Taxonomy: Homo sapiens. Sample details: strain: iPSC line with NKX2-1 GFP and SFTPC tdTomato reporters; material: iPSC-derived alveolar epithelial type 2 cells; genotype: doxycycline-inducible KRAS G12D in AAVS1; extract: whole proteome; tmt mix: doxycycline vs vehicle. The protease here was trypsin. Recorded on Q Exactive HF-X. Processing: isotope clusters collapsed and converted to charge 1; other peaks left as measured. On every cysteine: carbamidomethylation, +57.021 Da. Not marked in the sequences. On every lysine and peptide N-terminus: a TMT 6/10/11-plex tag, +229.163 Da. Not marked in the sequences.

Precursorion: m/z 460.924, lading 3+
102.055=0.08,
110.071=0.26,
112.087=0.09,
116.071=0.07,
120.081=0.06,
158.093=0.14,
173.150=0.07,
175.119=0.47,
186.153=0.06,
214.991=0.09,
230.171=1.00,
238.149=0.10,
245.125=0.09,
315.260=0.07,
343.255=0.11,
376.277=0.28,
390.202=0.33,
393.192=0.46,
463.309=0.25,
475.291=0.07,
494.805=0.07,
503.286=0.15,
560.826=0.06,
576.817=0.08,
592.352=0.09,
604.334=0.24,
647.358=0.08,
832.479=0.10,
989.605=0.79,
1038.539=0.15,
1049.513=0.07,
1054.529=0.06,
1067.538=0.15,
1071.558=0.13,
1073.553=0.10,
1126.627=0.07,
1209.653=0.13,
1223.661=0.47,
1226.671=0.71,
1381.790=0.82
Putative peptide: CITGQESK 99%
PTMs: only the fixed ones | Chemical formula: C52[13C]8H103N13[15N]2O19S | Calculated monoisotopic mass: 1379.7484 Da | Bond coverage: 6 of 7 | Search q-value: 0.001 | From protein: Biorientation of chromosomes in cell division protein 1-like 1 (BOD1L1, Q8NFC6) | Residues: 2570-2577
Peaks accounted for: {"whole tag": 230.171, "b1": 390.202, "y1": 376.277, "y2": 463.309, "b3": 604.334, "b2": 503.286, "y3": 592.352, "immonium E": 102.055, "a2": 475.291}